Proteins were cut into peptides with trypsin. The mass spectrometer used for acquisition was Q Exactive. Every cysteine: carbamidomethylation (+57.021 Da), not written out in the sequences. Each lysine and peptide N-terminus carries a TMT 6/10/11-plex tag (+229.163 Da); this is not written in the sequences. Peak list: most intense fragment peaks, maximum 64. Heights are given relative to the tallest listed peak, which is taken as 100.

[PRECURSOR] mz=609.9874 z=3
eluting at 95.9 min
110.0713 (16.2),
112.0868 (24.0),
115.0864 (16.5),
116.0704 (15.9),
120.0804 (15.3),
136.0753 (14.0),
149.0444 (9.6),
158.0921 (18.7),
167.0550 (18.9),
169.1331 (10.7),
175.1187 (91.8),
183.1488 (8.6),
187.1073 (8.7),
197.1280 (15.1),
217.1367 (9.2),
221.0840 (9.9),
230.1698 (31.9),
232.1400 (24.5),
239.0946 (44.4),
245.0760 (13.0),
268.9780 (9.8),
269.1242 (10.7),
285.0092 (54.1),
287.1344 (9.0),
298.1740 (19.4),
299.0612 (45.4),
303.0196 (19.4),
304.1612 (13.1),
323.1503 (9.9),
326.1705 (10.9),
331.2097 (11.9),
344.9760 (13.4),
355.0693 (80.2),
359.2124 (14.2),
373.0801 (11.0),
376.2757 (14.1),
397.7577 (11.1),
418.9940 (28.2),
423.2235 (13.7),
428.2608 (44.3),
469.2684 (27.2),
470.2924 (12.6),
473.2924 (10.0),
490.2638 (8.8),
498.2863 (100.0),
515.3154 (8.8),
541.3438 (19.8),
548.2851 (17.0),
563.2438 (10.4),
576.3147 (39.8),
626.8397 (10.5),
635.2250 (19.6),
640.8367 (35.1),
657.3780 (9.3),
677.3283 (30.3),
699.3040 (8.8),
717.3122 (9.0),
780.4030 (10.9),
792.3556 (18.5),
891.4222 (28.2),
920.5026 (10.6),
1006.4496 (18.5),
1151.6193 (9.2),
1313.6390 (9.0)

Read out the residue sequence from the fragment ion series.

The precursor, m/z 609.9874 with charge state 3+, has neutral mass 1826.940 Da.

The y ladder begins at 19.018 (water plus a proton) and is read from the C-terminus:
y1 175.1187: +156.1009 = R
y2 304.1612: +129.0425 = E
y4 548.2851: +244.1239 = possibly F + P, or L/I + M
y5 677.3283: +129.0432 = E
y6 792.3556: +115.0273 = D
y7 891.4222: +99.0666 = V
y8 1006.4496: +115.0274 = D
y? 1313.6390: +307.1894 = an unassigned stretch
What remains between the final y ion and the whole peptide (MH+)? 514.31 = possibly E + R, or V + W, after taking off the terminal +229.16

The b ladder begins at 1.007 (a proton) and is read from the N-terminus:
b1 359.2124: +358.2051 = E with the terminal +229.16
b2 515.3154: +156.1030 = R
b? 1151.6193: +636.3039 = an unassigned stretch

Together the steps give ER[307.1894 Da]DVDE[244.1239 Da]ER, with each open stretch written as its mass.

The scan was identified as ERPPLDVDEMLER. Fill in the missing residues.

307.1894 Da is PPL, whose residues add up to 307.190.
244.1239 Da is ML, whose residues add up to 244.125.
The whole peptide comes to 1826.940 Da, against 1826.940 measured.

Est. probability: 99%
Interpreted peaks: 112.0868: imm R-NH3 | 158.0921: y1-NH3 | 175.1187: y1 | 230.1698: cleaved tag | 287.1344: y2-NH3 | 298.1740: b3-NH3++ | 304.1612: y2 | 326.1705: int. PLD | 359.2124: b1 | 423.2235: int. PPLD | 469.2684: b6++ | 498.2863: b2-NH3 | 515.3154: b2 | 548.2851: y4 | 576.3147: b8++ | 640.8367: b9++ | 677.3283: y5 | 792.3556: y6 | 891.4222: y7 | 920.5026: b6-NH3 | 1006.4496: y8 | 1151.6193: b8 | 1313.6390: y11